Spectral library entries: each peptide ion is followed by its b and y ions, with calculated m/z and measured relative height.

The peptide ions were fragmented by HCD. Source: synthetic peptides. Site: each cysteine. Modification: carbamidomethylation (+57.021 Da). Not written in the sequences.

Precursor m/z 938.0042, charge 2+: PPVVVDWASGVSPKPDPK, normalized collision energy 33
147.11	5	y1
244.17	100	y2
294.18	34	b3
393.25	54	b4
456.25	38	y4
492.32	25	b5
607.34	36	b6
681.39	20	y6
768.43	20	y7
793.42	5	b7
816.43	75	b16^2
864.46	7	b8
889.48	6	y17^2
1011.55	15	y10
1082.58	15	y11
1107.58	7	b11
1194.62	13	b12
1268.66	16	y12
1383.69	15	y13
1631.84	6	b16

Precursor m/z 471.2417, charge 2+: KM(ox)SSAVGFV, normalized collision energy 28
118.09	31	y1
265.15	20	y2
276.14	1	b2
310.66	4	b6^2
322.18	5	y3
339.17	7	b7^2
412.70	2	b8^2
421.24	2	y4
521.24	12	b5
620.31	26	b6
677.33	100	b7
824.40	34	b8

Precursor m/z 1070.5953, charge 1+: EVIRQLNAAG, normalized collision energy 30
229.12	27	b2
498.30	100	b4
573.30	22	y6
626.36	24	b5
729.40	27	y7
853.49	25	b7
924.53	21	b8
941.55	78	y9
995.56	42	b9

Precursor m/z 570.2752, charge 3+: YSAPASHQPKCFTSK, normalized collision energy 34
147.11	40	y1
234.14	14	y2
251.10	19	b2
335.19	10	y3
419.19	3	b4
434.22	4	y7^2
482.26	8	y4
566.78	12	y9^2
610.30	19	y10^2
642.29	12	y5
645.82	18	y11^2
694.34	100	y12^2
729.86	31	y13^2
770.39	4	y6
773.38	26	y14^2
867.44	58	y7
995.50	7	y8
1290.63	3	y11

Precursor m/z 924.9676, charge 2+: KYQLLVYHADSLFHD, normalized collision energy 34
134.04	5	y1
271.10	100	y2
292.17	10	b2
418.17	24	y3
420.22	19	b3
523.30	3	b8^2
531.26	4	y4
533.31	20	b4
616.33	6	b10^2
618.29	15	y5
646.39	16	b5
659.84	12	b11^2
716.39	3	b12^2
733.32	13	y6
745.46	15	b6
779.39	4	y13^2
804.35	15	y7
858.45	11	b14^2
908.52	9	b7
941.41	27	y8
1045.58	7	b8
1104.47	31	y9
1203.54	15	y10
1231.65	4	b10
1316.63	11	y11
1318.68	3	b11
1429.71	7	y12
1431.76	4	b12
1578.83	3	b13

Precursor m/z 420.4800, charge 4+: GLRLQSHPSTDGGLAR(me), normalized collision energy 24
171.11	2	b2
187.13	10	y3^2
189.13	10	y1
215.64	3	y4^2
244.15	5	y5^2
260.17	100	y2
373.26	23	y3
396.73	4	b7^2
398.21	3	b11^3
430.28	14	y4
445.25	1	b8^2
487.30	13	y5
488.77	8	b9^2
512.76	6	y10^2
539.29	11	b10^2
596.81	28	b11^2
602.33	3	y6
625.32	20	b12^2
653.83	63	b13^2
655.39	1	b6
792.45	24	b7

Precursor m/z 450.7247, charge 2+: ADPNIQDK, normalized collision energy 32
147.11	13	y1
187.07	22	b2
262.14	9	y2
357.69	100	y6^2
390.20	12	y3
415.21	1	y7^2
503.28	22	y4
617.33	39	y5
714.38	56	y6
829.41	2	y7

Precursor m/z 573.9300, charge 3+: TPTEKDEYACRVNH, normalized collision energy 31
156.08	57	y1
199.11	34	b2
270.12	15	y2
429.20	6	b4
460.21	15	y7^2
524.74	17	y8^2
582.25	21	y9^2
646.30	28	y10^2
672.32	9	b6
685.32	17	y5
710.82	32	y11^2
756.36	19	y6
761.34	100	y12^2
782.86	45	b13^2
801.36	11	b7
809.87	21	y13^2

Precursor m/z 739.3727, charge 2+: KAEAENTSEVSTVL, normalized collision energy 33
132.10	7	y1
200.14	3	b2
231.17	26	y2
329.18	6	b3
332.22	1	y3
372.68	7	b7^2
400.22	5	b4
416.20	4	b8^2
419.25	1	y4
480.72	17	b9^2
529.26	11	b5
530.25	13	b10^2
573.77	5	b11^2
643.30	7	b6
744.35	18	b7
831.38	18	b8
960.43	100	b9
1059.50	26	b10
1146.53	5	b11
1247.57	7	b12

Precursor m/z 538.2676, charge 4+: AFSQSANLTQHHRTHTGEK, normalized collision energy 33
147.11	7	y1
219.11	24	b2
306.14	3	b3
333.18	4	y3
414.72	2	y7^2
434.22	8	y4
444.56	2	y11^3
483.25	9	y8^2
520.27	7	y13^3
543.95	9	y14^3
551.78	12	y9^2
572.95	13	b15^3
615.64	2	y16^3
615.81	9	y10^2
644.65	9	y17^3
666.33	31	y11^2
672.33	3	y6
722.87	21	y12^2
779.90	35	y13^2
815.41	26	y14^2
828.43	6	y7
858.93	100	y15^2
922.96	2	y16^2
965.49	6	y8
966.48	3	y17^2
1102.55	3	y9
1230.61	2	y10

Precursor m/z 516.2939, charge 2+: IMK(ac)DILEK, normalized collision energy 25
147.11	2	y1
245.13	25	b2
459.75	8	y7^2
787.46	100	y6
918.50	30	y7

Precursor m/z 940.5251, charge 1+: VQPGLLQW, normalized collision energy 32
228.13	12	b2
333.16	15	y2
382.21	3	b4
446.24	4	y3
495.29	5	b5
608.38	9	b6
713.40	100	y6
736.44	4	b7

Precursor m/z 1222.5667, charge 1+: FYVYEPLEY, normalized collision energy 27
311.14	11	b2
410.21	13	b3
424.21	2	y3
521.26	100	y4
573.27	5	b4
650.30	11	y5
702.31	12	b5
799.37	2	b6
813.37	4	y6
912.43	7	y7
1041.49	8	b8